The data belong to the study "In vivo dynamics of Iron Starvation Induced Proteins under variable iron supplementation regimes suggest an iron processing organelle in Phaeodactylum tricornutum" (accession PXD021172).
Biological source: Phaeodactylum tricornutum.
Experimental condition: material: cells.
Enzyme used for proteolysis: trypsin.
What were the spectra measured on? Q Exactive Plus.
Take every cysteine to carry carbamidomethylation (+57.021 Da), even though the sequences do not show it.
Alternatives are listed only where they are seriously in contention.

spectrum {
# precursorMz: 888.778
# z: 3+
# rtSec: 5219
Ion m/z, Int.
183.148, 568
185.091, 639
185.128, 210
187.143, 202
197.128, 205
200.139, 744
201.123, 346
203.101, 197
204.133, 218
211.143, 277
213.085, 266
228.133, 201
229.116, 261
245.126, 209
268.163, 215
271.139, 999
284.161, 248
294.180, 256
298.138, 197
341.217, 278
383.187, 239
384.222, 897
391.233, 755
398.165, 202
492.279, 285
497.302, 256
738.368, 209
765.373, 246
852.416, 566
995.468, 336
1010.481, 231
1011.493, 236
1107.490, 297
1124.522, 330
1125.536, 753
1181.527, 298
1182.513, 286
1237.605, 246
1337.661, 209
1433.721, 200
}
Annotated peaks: 294.180 [y2]; 391.233 [y3]; 492.279 [y4]; 765.373 [y7]; 383.187 [y7^2+]; 852.416 [y8]; 1010.481 [y10]; 1124.522 [y11]; 1237.605 [y12]; 203.101 [b2]; 1107.490 [y11-NH3]; 185.091 [b2-H2O]; 284.161 [b3-H2O]; 341.217 [LIN internal]; 1011.493 [y10 isotope]
Candidates:
1. TTVEYFFDPTLLINGTSGSETPFK (0.90)
Molecular formula: C123H182N26O40 | Calculated mass: 2663.3007 Da | Matched intensity: 37% | Cleavages seen: 9 of 23 | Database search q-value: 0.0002 | From protein: Myosin 29 (C6JVY2) | Position in protein: 52-75 | Taxon: Phaeodactylum tricornutum